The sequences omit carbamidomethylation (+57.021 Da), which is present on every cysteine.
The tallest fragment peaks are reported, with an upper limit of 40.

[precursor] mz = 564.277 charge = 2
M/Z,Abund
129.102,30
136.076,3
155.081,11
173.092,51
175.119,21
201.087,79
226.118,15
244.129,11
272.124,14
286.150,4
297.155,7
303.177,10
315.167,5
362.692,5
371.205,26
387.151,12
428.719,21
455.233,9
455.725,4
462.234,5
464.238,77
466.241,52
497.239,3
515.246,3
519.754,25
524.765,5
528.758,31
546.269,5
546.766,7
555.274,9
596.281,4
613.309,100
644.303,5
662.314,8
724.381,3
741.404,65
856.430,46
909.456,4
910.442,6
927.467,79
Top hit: AEADKFYQR
Assignment confidence: very strong, 99%
Runners-up: -
Chemical formula: C50H74N14O16 | Calculated monoisotopic mass: 1126.5407 Da | Matched intensity: 91% | Order not fixed by the main ion series: none
Peaks accounted for:
613.309,y(4)
201.087,b(2)
927.467,y(7)
464.238,y(7)++
741.404,y(5)
466.241,y(3)
173.092,a(2)
856.430,y(6)
528.758,y(8)++
371.205,y(5)++
519.754,y(8)-H2O++
175.119,y(1)
428.719,y(6)++
272.124,b(3)
387.151,b(4)
244.129,a(3)
303.177,y(2)
555.274,p-H2O++
455.233,y(7)-H2O++
662.314,b(6)
910.442,y(7)-NH3
362.692,y(5)-NH3++
462.234,internal ADKF
315.167,internal ADK
644.303,b(6)-H2O
909.456,y(7)-H2O
596.281,y(4)-NH3
286.150,y(2)-NH3
455.725,y(7)-NH3++
497.239,b(5)-H2O
724.381,y(5)-NH3
515.246,b(5)
136.076,imm Y

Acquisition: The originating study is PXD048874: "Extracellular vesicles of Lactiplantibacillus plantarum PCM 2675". The sample: organism: Lactiplantibacillus plantarum; strain: PCM 2675; material: extracellular vesicles; medium: MRS agar. Proteins were subjected to digestion with trypsin. Recorded on Q Exactive HF.